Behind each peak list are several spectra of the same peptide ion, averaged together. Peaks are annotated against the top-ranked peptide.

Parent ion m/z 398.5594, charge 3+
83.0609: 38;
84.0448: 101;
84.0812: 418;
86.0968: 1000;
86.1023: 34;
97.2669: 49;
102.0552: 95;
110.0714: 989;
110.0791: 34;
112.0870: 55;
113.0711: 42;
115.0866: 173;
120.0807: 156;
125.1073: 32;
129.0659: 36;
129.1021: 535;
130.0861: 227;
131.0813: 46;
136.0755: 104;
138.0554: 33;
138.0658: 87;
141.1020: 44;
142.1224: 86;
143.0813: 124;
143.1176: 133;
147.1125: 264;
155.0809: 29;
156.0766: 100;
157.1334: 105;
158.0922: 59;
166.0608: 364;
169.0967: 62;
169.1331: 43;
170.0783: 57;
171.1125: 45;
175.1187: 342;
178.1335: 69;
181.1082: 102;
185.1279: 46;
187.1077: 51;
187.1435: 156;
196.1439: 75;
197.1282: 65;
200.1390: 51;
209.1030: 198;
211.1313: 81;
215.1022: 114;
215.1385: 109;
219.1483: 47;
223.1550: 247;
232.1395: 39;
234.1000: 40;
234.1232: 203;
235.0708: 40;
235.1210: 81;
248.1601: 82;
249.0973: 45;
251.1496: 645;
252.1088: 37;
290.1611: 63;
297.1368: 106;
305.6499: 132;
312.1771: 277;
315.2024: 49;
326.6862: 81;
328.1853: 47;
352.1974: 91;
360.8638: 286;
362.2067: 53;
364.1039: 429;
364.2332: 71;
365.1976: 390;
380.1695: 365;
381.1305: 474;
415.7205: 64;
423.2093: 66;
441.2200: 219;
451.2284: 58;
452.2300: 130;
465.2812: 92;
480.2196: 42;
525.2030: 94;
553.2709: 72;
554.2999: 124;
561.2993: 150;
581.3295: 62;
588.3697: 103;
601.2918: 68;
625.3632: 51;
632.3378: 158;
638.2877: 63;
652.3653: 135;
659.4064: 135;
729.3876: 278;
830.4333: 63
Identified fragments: y1 +K = 147.1125, y4 +ERE = 561.2993, y5 +A = 632.3378, y6 +P = 729.3876, y6^2+ = 365.1976, y7 +T = 830.4333, y7^2+ = 415.7205, y9^3+ +HL = 360.8638, b2 +IH = 251.1496, b3 +L = 364.2332, b4 +T = 465.2812, y1-H2O = 129.1021, y1-NH3 = 130.0861, a2 = 223.1550, internal-HLT = 352.1974, immonium E-H2O = 84.0448, immonium K-NH3 = 84.0812, immonium L/I = 86.0968, immonium E = 102.0552, immonium H = 110.0714, immonium R-NH3 = 112.0870
Putative peptide: IHLTPAEREK (99%)
Modifications: none; Intensity explained: 45%; Bonds covered: 7 of 9; Source protein: Low-affinity inorganic phosphate transporter PitA (pitA, P0AFJ7); Protein positions: 190-199; Species: Escherichia coli

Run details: The sample under study is from Escherichia coli. Fragmentation was done with HCD.